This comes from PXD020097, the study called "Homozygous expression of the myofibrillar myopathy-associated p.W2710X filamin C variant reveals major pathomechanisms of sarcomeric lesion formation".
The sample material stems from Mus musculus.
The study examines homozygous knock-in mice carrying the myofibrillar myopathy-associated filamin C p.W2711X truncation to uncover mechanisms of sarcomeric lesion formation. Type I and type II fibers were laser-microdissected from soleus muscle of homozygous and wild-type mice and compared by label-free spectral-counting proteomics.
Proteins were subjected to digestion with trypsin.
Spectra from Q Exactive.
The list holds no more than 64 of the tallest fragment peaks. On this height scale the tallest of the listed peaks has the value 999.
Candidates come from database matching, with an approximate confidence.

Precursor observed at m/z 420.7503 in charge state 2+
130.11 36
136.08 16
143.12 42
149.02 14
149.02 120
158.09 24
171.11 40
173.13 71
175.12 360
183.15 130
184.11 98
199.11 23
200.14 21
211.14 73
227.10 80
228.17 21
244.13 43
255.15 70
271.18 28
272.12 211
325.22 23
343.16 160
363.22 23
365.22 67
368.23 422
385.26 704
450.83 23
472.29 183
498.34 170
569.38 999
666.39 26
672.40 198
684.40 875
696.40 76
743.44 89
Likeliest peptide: [+57.0215]-VDAIPIR
Conf.: 0.90
PTMs: carbamidomethylation on the N-terminus
Formula: C37H65N11O11
Mass error: -0.5 ppm
Bonds covered: 5 of 6
From protein: Nebulin (Neb, A0A571BF58)
Location: 3741-3747
Taxon: Mus musculus
Measured neutral mass: 839.486 Da
Order taken from the database: P5-I6
Labelled peaks: y1-NH3 = 158.09, y1 = 175.12, internal IP-CO = 183.15, internal IP = 211.14, a2 = 244.13, y2-NH3 = 271.18, b2 = 272.12, b3 = 343.16, y3-NH3 = 368.23, y3 = 385.26, y4 = 498.34, y5 = 569.38, y6 = 684.40